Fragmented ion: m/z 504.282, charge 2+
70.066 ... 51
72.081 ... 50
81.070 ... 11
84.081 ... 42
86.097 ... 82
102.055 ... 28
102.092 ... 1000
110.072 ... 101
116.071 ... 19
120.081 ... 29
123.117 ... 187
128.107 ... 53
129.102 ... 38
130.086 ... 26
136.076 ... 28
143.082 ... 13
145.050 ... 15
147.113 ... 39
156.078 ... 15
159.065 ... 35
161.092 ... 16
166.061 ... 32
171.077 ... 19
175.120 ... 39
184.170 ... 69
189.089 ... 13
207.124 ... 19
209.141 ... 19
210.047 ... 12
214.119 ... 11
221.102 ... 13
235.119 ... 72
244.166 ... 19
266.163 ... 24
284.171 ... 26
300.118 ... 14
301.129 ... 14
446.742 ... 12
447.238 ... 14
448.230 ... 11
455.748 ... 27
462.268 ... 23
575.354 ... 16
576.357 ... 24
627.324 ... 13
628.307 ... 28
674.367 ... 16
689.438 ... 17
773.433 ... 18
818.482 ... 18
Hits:
  PHVNIYHK	90%
Modified residues: none | Formula: C47H70N14O11 | Calculated mass: 1006.5348 Da | Explained intensity: 27% | Backbone bonds with an ion: 7 of 7 | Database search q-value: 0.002 | Precursor neutral mass: 1006.549 Da | Residues whose order the peaks leave open: none
Identified fragments: 70.066 (imm P); 72.081 (imm V); 84.081 (imm K-NH3); 86.097 (imm L/I); 110.072 (imm H); 129.102 (y1-H2O); 130.086 (y1-NH3); 136.076 (imm Y); 147.113 (y1); 207.124 (a2); 235.119 (b2); 266.163 (y2-H2O); 284.171 (y2); 447.238 (y3); 448.230 (b4); 455.748 (y7^2); 674.367 (y5); 773.433 (y6)

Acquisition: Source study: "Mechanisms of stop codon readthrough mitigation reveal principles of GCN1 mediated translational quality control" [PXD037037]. The study's record names Caenorhabditis elegans and Homo sapiens. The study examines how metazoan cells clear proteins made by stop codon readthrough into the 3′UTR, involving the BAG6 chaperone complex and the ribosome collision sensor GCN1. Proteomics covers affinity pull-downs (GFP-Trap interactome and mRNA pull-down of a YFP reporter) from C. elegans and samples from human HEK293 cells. Digest: trypsin. Fragmentation was carried out by HCD, with Q Exactive HF as the instrument.